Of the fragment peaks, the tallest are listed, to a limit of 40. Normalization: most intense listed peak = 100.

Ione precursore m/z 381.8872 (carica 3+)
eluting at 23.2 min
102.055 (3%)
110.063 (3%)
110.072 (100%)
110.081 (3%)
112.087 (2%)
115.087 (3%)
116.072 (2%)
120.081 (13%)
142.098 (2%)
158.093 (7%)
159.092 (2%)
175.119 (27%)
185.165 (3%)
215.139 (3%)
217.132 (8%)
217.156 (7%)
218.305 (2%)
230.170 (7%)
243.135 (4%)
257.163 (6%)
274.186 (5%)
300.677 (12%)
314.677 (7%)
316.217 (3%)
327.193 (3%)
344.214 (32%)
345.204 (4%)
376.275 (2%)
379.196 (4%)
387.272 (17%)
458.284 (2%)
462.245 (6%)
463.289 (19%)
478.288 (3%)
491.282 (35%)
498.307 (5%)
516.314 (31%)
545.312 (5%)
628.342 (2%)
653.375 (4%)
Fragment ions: immonium E (102.055) | immonium H (110.072) | immonium R-17 (112.087) | immonium F (120.081) | y_1-17 (158.093) | y_1 (175.119) | int EL-28 (215.139) | cleaved tag (230.170) | int EL (243.135) | y_2-17 (257.163) | y_2 (274.186) | b_3^2+ (314.677) | a_1 (316.217) | y_5^2+ (327.193) | b_1 (344.214) | b_4^2+ (379.196) | y_3 (387.272) | a_2 (463.289) | b_2 (491.282) | y_4-18 (498.307) | y_4 (516.314) | b_3 (628.342) | y_5 (653.375)
Plausible peptides:
  (tmt)-NFHELVR, 0.99
Calculated monoisotopic mass: 1142.6399 Da; Error: -0.1 ppm; Intensity explained: 83%; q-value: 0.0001; Source protein: DNA repair protein RAD50 (Rad50, Q9JIL8); Residues: 395-401

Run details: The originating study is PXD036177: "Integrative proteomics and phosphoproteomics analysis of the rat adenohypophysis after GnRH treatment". This sample is of Rattus norvegicus origin. Conditions of this sample: material: adenohypophysis; multiplexed conditions: negative control and GnRH (gonadorelin) treated. Digestion of the proteins employed trypsin. Acquisition details: instrument Q Exactive HF, fragmentation HCD.